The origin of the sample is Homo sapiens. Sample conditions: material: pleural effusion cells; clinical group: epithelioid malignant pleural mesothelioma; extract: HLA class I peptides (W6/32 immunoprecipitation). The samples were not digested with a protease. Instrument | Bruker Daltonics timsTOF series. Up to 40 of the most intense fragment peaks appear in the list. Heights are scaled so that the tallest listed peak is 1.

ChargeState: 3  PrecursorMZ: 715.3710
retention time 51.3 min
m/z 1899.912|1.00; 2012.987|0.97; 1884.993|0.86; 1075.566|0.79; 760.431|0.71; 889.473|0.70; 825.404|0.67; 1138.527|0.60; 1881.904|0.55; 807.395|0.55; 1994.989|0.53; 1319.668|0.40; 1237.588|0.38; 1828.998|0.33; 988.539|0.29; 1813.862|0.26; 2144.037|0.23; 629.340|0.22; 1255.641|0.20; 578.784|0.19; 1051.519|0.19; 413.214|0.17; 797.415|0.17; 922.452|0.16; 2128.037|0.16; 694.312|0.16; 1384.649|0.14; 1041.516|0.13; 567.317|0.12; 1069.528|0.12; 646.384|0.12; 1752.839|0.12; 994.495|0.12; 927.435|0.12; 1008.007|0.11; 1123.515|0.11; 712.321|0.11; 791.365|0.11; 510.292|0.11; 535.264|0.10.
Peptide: EEGPGKNLPFSVENKWSLL
Estimated confidence: firm, 99%
Other possibilities: none close
Chemical formula: C98H150N24O30 | Bonds covered: 13 of 18 | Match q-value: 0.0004 | Species: Homo sapiens | Precursor neutral mass: 2143.091 Da | Order taken from the database: P4-N7, K15-S17
Peaks accounted for:
b8²⁺: 413.214
internal PGKNL: 510.292
b10²⁺: 535.264
b11²⁺: 578.784
y17³⁺: 629.340
y5: 646.384
b7-H2O: 694.312
b7: 712.321
y6: 760.431
a8: 797.415
b8-H2O: 807.395
b8: 825.404
y7: 889.473
b9: 922.452
y8: 988.539
y18²⁺: 1008.007
a10: 1041.516
b10-H2O: 1051.519
b10: 1069.528
y9: 1075.566
b11-H2O: 1138.527
b12-H2O: 1237.588
b12: 1255.641
y11: 1319.668
b13: 1384.649
y16: 1828.998
b17-H2O: 1881.904
b17: 1899.912
b18-H2O: 1994.989
b18: 2012.987